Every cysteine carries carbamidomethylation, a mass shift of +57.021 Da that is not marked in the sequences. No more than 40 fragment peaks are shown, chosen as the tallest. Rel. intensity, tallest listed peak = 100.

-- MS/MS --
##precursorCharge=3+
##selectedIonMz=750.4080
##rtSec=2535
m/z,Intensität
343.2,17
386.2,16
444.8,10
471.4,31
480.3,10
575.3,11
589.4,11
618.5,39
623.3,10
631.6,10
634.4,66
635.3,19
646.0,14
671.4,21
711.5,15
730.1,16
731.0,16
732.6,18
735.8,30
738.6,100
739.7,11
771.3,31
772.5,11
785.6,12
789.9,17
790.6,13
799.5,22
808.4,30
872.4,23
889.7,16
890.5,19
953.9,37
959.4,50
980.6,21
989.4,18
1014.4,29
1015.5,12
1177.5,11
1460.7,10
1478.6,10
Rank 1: KLSRADLTEYLSTHYKAPR
Conf.: confident
Calculated mass: 2248.1964 Da | Share of listed intensity explained: 67% | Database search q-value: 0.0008 | Protein match: Cytochrome b-c1 complex subunit 1, mitochondrial (UQCRC1, P31930) | Location: 210-228 | Organism: Homo sapiens | Order not shown by the fragments: K1-D6, L7-E9, P18-R19
Assignments:
343.2	y3
386.2	y6 2+
471.4	y4
480.3	y8 2+
589.4	b10 2+
618.5	y10 2+
634.4	y5
635.3	y5 13C
646.0	b11 2+
671.4	b6
731.0	b13-H2O 2+
771.3	y6
772.5	y6 13C
789.9	y13 2+
799.5	b14-H2O 2+
808.4	b14 2+
872.4	y7
953.9	b16 2+
959.4	y8
980.6	b17-H2O 2+
989.4	b17 2+
1014.4	b9
1015.5	b9 13C
1177.5	b10
1460.7	b13-H2O
1478.6	b13

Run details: organism=Homo sapiens. SILAC-labelled cell lysates (SW480 light, SW620 heavy) mixed, digested, separated by strong cation exchange fractionation followed by reversed-phase nanoLC-MS/MS with CID on an LTQ Orbitrap Velos. Conditions of this sample: material: cultured cells; health: colorectal cancer; mixed cell lines: SW480 (non-metastatic) and SW620 (metastatic). Proteins were cut into peptides with trypsin. The spectra were recorded on LTQ Orbitrap Velos. Fragment m/z values are accurate only to about 0.5.